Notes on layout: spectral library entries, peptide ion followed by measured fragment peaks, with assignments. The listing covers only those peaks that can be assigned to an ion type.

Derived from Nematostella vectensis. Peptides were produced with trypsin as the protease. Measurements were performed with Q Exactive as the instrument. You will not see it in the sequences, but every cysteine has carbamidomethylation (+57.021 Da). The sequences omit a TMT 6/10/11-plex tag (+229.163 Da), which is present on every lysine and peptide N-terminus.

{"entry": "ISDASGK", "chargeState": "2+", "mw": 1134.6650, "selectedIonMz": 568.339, "peakList": [[793.421,362,"y6+"],[775.410,19,"y6-H2O+"],[760.400,75,"b6+"],[706.390,109,"y5+"],[703.379,76,"b5+"],[675.385,15,"a5+"],[616.347,91,"b4+"],[591.364,414,"y4+"],[520.327,131,"y3+"],[433.296,114,"y2+"],[430.284,93,"b2+"],[402.289,25,"a2+"],[376.274,157,"y1+"],[343.253,264,"b1+"],[315.258,258,"a1+"],[230.169,999,"intact tag"]]}
Match confidence: almost certain